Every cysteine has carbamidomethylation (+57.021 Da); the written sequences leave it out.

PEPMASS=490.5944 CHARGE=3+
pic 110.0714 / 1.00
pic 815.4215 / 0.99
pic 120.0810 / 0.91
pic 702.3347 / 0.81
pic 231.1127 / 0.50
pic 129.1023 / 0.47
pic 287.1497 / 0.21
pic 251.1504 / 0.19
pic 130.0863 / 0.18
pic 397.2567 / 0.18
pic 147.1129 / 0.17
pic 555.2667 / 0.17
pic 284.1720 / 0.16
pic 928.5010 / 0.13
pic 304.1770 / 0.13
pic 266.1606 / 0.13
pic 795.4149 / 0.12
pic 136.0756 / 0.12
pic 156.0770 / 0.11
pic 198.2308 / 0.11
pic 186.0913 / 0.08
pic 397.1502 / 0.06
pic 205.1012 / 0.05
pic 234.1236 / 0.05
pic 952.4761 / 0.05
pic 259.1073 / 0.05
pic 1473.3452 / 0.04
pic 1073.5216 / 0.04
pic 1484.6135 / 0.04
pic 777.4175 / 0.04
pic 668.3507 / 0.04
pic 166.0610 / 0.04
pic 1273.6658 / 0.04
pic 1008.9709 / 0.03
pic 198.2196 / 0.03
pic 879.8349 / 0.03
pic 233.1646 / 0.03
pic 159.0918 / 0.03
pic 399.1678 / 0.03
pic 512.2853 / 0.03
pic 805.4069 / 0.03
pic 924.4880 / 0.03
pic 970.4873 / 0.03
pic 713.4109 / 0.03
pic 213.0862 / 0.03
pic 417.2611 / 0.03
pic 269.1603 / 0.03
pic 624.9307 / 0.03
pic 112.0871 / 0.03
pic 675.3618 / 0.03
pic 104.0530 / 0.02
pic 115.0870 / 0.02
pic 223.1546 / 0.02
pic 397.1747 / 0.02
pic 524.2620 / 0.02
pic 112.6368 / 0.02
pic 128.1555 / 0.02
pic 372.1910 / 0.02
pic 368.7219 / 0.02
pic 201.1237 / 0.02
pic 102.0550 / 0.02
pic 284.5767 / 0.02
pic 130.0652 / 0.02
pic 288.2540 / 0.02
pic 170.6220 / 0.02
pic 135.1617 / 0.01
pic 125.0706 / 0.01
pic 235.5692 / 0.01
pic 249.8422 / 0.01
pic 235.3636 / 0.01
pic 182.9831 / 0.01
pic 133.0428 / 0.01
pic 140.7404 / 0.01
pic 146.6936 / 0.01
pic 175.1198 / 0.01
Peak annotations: {"y(1)+ +K": 147.11, "y(2)+ +H": 284.17, "y(3)+ +I": 397.26, "y(4)+ +D": 512.29, "y(6)+ +PW": 795.41, "b(2)+ +[Gln->pyro-Glu]-QF": 259.11, "b(3)+ +L": 372.19, "b(5)+ +FR": 675.36, "b(8)+ +PWD": 1073.52, "y(1)-H2O+": 129.10, "y(1)-NH3+": 130.09, "y(2)-H2O+": 266.16, "a(2)+": 231.11, "int(IH-CO)": 223.15, "int(IH)": 251.15, "int(FR)": 304.18, "int(PWD)": 399.17, "int(LFR)": 417.26, "int(RPWD)": 555.27, "imm H": 110.07, "imm R-NH3": 112.09, "imm F": 120.08, "imm W": 159.09}
Possible identities:
#1 [Gln->pyro-Glu]-QFLFRPWDIHK: confident
Monoisotopic mass: 1468.7616 Da | Error: -0.1 ppm | Backbone bonds with an ion: 7 of 10 | Source protein: E1 ubiquitin-activating enzyme (A0A3Q0KRK3) | Neutral mass: 1468.761 Da

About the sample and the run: Taxonomy: Schistosoma mansoni. The study maps the proteins of the esophagus and gut of adult Schistosoma mansoni to find vaccine candidates targeted by protective immunity. Dissected esophageal fragments and male heads were compared by shotgun proteomics with the posterior third of the male body, used as a reference proteome for relative quantification. Sample details: material: esophageal fragment; time: adult, 45 days after mouse infection. Proteins were proteolysed with trypsin.